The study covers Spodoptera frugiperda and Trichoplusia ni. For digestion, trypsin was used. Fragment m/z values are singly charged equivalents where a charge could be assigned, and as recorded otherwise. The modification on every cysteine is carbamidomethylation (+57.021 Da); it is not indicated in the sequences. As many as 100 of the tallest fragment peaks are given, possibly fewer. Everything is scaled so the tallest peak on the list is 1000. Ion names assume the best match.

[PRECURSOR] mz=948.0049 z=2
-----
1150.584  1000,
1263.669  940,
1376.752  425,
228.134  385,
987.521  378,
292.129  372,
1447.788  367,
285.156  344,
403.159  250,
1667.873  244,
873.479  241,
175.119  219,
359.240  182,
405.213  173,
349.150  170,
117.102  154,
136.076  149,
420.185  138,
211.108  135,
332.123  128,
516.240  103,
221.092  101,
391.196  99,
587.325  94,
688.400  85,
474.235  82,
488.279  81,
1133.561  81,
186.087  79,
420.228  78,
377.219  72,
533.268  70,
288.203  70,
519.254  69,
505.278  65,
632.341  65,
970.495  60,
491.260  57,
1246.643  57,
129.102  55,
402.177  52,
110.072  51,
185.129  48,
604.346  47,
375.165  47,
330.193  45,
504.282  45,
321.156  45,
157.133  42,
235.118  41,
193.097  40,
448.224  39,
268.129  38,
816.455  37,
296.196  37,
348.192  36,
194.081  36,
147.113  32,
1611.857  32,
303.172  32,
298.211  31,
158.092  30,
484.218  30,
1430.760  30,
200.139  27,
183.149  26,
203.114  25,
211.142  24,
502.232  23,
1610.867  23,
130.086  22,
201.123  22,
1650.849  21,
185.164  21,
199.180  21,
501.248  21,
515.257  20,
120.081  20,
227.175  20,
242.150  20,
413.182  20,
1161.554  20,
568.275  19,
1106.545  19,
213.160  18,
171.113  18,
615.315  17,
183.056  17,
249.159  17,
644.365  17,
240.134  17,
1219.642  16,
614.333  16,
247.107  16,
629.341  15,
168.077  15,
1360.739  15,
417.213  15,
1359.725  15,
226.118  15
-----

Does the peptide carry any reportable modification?
Nope.

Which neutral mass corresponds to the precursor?
1893.995 Da; that is (m/z − 1.00728) times 2.

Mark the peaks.
y1 175.119, y2 288.203, y3 359.240, y4 488.279, y6 688.400, y7 816.455, y8 873.479, y9 987.521, y10 1150.584, y11 1263.669, y12 1376.752, y13 1447.788, y14 1610.867, y15 1667.873, b2 228.134, b3 285.156, b5 519.254, b6 632.341, y1-NH3 158.092, y9-NH3 970.495, y10-NH3 1133.561, y11-NH3 1246.643, y12-NH3 1359.725, y13-NH3 1430.760, y15-NH3 1650.849, b2-NH3 211.108, b3-NH3 268.129, b5-H2O 501.248, b5-NH3 502.232, b6-H2O 614.333, b6-NH3 615.315, a2 200.139, a5 491.260, a6 604.346, int(AI-CO) 157.133, int(AI) 185.129, int(QG) 186.087, int(GY-CO) 193.097, int(II-CO) 199.180, int(TV) 201.123, int(GY) 221.092, int(II) 227.175, int(GYA) 292.129, int(AII) 298.211, int(YAI) 348.192, int(QGY) 349.150, int(IYN) 391.196, int(GYAI) 405.213, int(QGYA) 420.185, int(IIYN) 504.282, immonium Y 136.076, y12-NH3 isotope 1360.739, y14 isotope 1611.857

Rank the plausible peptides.
VQGYAIIYNGQTVEALR (99%)

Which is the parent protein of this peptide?
ER membrane protein complex subunit 1 (LOC118269651, A0A9R0D5H1, Spodoptera frugiperda), residues 604 to 620; the same sequence is also encoded elsewhere (other genes: 1).

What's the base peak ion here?
The peak at m/z 1150.584 is assigned to y10, which represents the last 10 residues (YNGQTVEALR), charge 1+.

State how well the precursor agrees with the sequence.
Calculation gives m/z 948.0047, hence an error of +0.2 ppm.